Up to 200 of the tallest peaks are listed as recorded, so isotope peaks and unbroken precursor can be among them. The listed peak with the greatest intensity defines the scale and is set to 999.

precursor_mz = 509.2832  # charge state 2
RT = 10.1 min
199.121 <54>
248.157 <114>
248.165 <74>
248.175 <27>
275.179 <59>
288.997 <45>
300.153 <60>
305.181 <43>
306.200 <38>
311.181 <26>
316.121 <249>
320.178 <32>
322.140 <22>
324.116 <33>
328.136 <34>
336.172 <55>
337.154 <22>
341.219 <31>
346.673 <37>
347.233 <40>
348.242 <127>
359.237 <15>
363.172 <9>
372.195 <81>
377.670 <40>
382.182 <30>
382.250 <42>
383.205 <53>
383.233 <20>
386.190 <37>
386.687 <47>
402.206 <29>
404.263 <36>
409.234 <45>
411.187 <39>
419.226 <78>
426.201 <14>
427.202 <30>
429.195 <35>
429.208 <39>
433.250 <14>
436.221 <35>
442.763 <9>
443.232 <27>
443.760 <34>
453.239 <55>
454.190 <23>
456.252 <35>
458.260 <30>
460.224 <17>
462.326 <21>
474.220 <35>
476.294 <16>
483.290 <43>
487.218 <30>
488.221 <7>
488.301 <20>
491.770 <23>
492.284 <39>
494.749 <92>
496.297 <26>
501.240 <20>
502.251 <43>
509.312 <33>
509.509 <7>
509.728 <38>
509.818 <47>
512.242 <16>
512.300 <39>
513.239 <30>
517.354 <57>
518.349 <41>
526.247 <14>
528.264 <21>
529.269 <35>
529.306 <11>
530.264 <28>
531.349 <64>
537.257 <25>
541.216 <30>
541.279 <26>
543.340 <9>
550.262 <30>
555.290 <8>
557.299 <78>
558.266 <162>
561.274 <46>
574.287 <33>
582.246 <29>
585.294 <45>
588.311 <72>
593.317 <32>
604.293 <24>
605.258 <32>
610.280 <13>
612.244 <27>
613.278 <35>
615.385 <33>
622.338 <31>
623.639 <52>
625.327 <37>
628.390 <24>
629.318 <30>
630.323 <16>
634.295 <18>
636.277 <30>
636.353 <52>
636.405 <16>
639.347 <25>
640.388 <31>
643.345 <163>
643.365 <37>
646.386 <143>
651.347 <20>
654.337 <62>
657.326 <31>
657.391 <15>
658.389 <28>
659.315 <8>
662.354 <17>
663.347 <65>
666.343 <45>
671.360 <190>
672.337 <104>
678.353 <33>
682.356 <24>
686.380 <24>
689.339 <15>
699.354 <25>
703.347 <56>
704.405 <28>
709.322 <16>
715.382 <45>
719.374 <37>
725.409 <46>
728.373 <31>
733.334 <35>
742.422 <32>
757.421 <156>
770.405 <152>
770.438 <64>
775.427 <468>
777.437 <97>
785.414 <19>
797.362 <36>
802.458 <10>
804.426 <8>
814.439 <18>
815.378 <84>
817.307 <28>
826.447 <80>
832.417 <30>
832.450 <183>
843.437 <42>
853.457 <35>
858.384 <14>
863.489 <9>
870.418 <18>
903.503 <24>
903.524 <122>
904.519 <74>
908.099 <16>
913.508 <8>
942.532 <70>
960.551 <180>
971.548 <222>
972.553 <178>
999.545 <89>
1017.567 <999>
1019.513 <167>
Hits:
1) (cam)-GKEDALVTK (prob. 40%)
2) GK(cam)EDALVTK (prob. 30%)
Neutral mass: 1016.552 Da
Matched peaks for the first candidate: 248.157 [y2], 336.172 [b6²⁺], 347.233 [y3], 372.195 [b3], 436.221 [b8²⁺], 487.218 [b4], 488.221 [b4 isotope], 531.349 [y5], 646.386 [y6], 757.421 [y7-H2O], 770.405 [b7], 775.427 [y7], 853.457 [b8-H2O], 903.524 [y8], 1017.567 [precursor]

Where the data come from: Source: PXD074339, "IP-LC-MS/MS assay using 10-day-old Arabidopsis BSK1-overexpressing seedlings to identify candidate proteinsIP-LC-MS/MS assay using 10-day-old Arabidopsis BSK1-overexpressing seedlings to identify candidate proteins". Sample: Arabidopsis thaliana. Experimental condition: material: seedlings; time: 10 days; extract: anti-GFP immunoprecipitation. Cleavage enzyme: trypsin. The fragmentation method was CID, and the measurements were made on timsTOF Pro.